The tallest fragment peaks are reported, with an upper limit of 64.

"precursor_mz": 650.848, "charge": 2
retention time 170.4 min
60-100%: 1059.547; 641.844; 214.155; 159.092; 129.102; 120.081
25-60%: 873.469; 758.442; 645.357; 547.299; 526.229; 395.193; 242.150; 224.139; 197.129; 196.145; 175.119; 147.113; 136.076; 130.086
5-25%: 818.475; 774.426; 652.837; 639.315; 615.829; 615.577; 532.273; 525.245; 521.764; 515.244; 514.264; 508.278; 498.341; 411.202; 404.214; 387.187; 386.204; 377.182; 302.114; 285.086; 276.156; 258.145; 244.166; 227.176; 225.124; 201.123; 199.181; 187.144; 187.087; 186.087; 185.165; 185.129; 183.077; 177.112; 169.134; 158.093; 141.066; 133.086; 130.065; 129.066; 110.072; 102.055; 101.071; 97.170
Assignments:
- y1+ +K, 147.11
- y2+ +E, 276.16
- y3+ +Q, 404.21
- y4+ +Q, 532.27
- y5+ +L, 645.36
- y6+ +L, 758.44
- y7+ +D, 873.47
- y8+ +W, 1059.55
- b2+ +QL, 242.15
- y1-H2O+, 129.10
- y1-NH3+, 130.09
- y2-H2O+, 258.15
- y3-H2O+, 386.20
- y3-NH3+, 387.19
- y4-H2O+, 514.26
- y4-NH3+, 515.24
- y8-NH3++, 521.76
- b2-H2O+, 224.14
- b2-NH3+, 225.12
- b3-NH3+, 411.20
- b4-H2O+, 525.25
- b4-NH3+, 526.23
- b5-NH3+, 639.32
- a1+, 101.07
- a2+, 214.16
- precursor-H2O++, 641.84
- LL-CO internal, 199.18
- LL internal, 227.18
- WD internal, 302.11
- immonium E, 102.06
- immonium W, 159.09
Peptide: QLWDLLQQEK, 0.99
PTMs: none | Formula: C59H93N15O18 | Theoretical neutral mass: 1299.6823 Da | Bond coverage: 8 of 9 | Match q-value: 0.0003 | From protein: ATP binding cassette subfamily A member 3, isoform B (Abca3, Q9VRG4) | Location: 706-715

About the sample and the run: The sample originates from Drosophila melanogaster. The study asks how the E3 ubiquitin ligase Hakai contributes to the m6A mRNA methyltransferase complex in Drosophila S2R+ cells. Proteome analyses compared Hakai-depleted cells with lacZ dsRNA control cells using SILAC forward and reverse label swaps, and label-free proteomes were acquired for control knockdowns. Experimental condition: strain: S2R+; material: cells; genotype: control knockdown (lacZ dsRNA). Digestion protease: trypsin. The measurements used Q Exactive Plus as the mass spectrometer and HCD for fragmentation.